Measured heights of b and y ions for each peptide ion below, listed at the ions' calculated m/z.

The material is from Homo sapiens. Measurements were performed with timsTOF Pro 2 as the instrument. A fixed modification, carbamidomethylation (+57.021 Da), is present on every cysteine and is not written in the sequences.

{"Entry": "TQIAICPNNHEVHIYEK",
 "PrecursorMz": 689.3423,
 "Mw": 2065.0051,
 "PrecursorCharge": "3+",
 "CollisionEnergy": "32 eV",
 "masses": [230.114, 276.155, 343.198, 414.235, 439.219, 459.240, 527.319, 552.303, 584.791, 687.349, 689.333, 689.362, 690.339, 757.862, 770.354, 784.402, 788.430, 826.896, 862.415, 917.473, 918.957, 960.457, 1054.532, 1149.547, 1168.575, 1282.617, 1379.670, 1539.701],
 "heights": [43, 23, 21, 28, 100, 31, 29, 39, 11, 7, 20, 19, 46, 4, 54, 9, 27, 22, 48, 43, 82, 14, 26, 12, 15, 18, 33, 16],
 "ion": ["b2", "y2", "b3", "b4", "y3", "y7^2", "b5", "y4", "y9^2", "b6", "b12^2", "y5", "y11^2", "b13^2", "y12^2", "b7", "y6", "y13^2", "y14^2", "y7", "y15^2", "b16^2", "y8", "b10", "y9", "y10", "y11", "y12"]}

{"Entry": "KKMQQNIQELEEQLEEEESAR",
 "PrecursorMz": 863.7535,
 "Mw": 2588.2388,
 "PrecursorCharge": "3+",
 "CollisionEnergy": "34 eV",
 "masses": [333.188, 388.238, 462.231, 500.274, 516.296, 564.795, 591.273, 610.276, 621.337, 674.797, 685.858, 720.316, 750.380, 758.398, 814.409, 849.358, 870.951, 871.482, 935.472, 962.443, 973.453, 999.540, 999.994, 1064.515, 1090.501, 1128.583, 1129.036, 1208.071, 1219.544, 1241.667, 1348.586, 1461.670, 1499.752, 1627.811],
 "heights": [20, 28, 43, 37, 17, 66, 100, 27, 33, 9, 51, 41, 35, 60, 14, 67, 54, 38, 53, 25, 19, 22, 19, 12, 16, 8, 22, 50, 7, 9, 9, 21, 19, 29],
 "ion": ["y3", "b3", "y4", "b8^2", "b4", "b9^2", "y5", "y10^2", "b10^2", "y11^2", "b11^2", "y6", "b12^2", "b6", "b13^2", "y7", "b14^2", "b7", "b15^2", "y8", "y16^2", "b8", "b16^2", "b17^2", "y9", "b9", "b18^2", "b20^2", "y10", "b10", "y11", "y12", "b12", "b13"]}

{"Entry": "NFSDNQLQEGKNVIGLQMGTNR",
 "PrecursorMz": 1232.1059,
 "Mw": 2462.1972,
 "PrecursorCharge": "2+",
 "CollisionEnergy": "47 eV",
 "masses": [289.162, 819.363, 819.414, 876.436, 1133.486, 1375.624, 1516.790],
 "heights": [73, 27, 30, 40, 100, 52, 25],
 "ion": ["y2", "b7", "y7", "y8", "b10", "b12", "y14"]}

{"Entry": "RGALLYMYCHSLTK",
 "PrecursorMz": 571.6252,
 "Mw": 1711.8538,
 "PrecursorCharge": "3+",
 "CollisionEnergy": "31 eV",
 "masses": [248.160, 398.251, 448.277, 511.335, 520.239, 585.336, 633.300, 658.312, 674.398, 676.816, 733.358, 745.366, 805.439, 908.429, 968.502, 1128.533, 1202.533],
 "heights": [70, 16, 73, 73, 87, 56, 19, 33, 100, 97, 49, 33, 46, 68, 16, 56, 19],
 "ion": ["y2", "b4", "y4", "b5", "y8^2", "y5", "b10^2", "y10^2", "b6", "b11^2", "b12^2", "y6", "b7", "y7", "b8", "b9", "y9"]}

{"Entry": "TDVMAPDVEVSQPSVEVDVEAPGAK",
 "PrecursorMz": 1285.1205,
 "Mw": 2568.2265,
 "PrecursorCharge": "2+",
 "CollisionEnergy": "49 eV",
 "masses": [447.191, 885.468, 1057.487, 1144.519, 1297.663, 1512.754],
 "heights": [100, 29, 29, 77, 31, 31],
 "ion": ["b4", "y9", "b10", "b11", "y13", "y15"]}

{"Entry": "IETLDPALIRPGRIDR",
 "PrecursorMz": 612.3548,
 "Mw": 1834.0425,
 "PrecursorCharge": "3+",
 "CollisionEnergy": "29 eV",
 "masses": [243.134, 344.182, 457.266, 548.341, 572.293, 616.353, 632.386, 689.899, 746.441, 796.965, 830.973, 853.467, 861.487],
 "heights": [7, 10, 31, 14, 16, 31, 100, 11, 6, 23, 7, 19, 25],
 "ion": ["b2", "b3", "b4", "y9^2", "b5", "y5", "y11^2", "y12^2", "y13^2", "y14^2", "b15^2", "b8", "y15^2"]}

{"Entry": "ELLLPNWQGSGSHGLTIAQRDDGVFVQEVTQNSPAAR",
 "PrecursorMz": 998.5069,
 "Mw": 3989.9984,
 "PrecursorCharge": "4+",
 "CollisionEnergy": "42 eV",
 "masses": [243.134, 356.218, 414.246, 422.717, 469.302, 472.251, 501.278, 600.802, 615.321, 743.379, 844.427, 943.496, 1072.538, 1094.541, 1200.597, 1201.607, 1273.143, 1286.659, 1346.677, 1396.212, 1545.802, 1602.823],
 "heights": [43, 100, 47, 19, 19, 51, 18, 63, 23, 17, 23, 42, 8, 25, 11, 42, 18, 22, 52, 23, 8, 36],
 "ion": ["b2", "b3", "y4", "y8^2", "b4", "y9^2", "y5", "y11^2", "y6", "y7", "y8", "y9", "y10", "y20^2", "y11", "y22^2", "b24^2", "y24^2", "b25^2", "b26^2", "y14", "y15"]}

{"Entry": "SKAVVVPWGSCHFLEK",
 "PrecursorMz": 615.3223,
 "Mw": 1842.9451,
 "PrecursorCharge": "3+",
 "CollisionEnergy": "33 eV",
 "masses": [287.171, 386.240, 389.239, 485.308, 489.229, 582.269, 584.377, 630.795, 673.367, 833.397, 920.429, 977.451, 1163.530, 1260.583, 1458.720],
 "heights": [17, 34, 66, 44, 96, 76, 79, 58, 21, 32, 31, 37, 61, 100, 15],
 "ion": ["b3", "b4", "y3", "b5", "y8^2", "y9^2", "b6", "y10^2", "y5", "y6", "y7", "y8", "y9", "y10", "y12"]}

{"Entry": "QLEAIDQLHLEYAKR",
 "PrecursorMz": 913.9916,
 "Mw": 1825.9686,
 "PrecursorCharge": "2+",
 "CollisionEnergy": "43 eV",
 "masses": [371.193, 374.251, 442.230, 537.314, 555.314, 666.357, 670.341, 779.441, 798.399, 916.500, 1029.584, 1048.542, 1157.643, 1272.670, 1290.669, 1385.754, 1453.732, 1456.791, 1585.833],
 "heights": [35, 53, 10, 68, 73, 83, 62, 22, 20, 100, 20, 57, 28, 41, 11, 10, 50, 42, 37],
 "ion": ["b3", "y3", "b4", "y4", "b5", "y5", "b6", "y6", "b7", "y7", "y8", "b9", "y9", "y10", "b11", "y11", "b12", "y12", "y13"]}

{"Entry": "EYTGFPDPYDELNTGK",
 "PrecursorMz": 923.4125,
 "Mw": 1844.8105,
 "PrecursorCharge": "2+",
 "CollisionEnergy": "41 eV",
 "masses": [419.225, 451.182, 532.309, 598.251, 661.352, 695.304, 776.378, 810.330, 907.383, 1036.495, 1151.521, 1248.574, 1395.643, 1427.600, 1452.664, 1553.712],
 "heights": [92, 47, 100, 14, 88, 13, 49, 51, 18, 45, 42, 51, 54, 65, 29, 14],
 "ion": ["y4", "b4", "y5", "b5", "y6", "b6", "y7", "b7", "b8", "y9", "y10", "y11", "y12", "b12", "y13", "y14"]}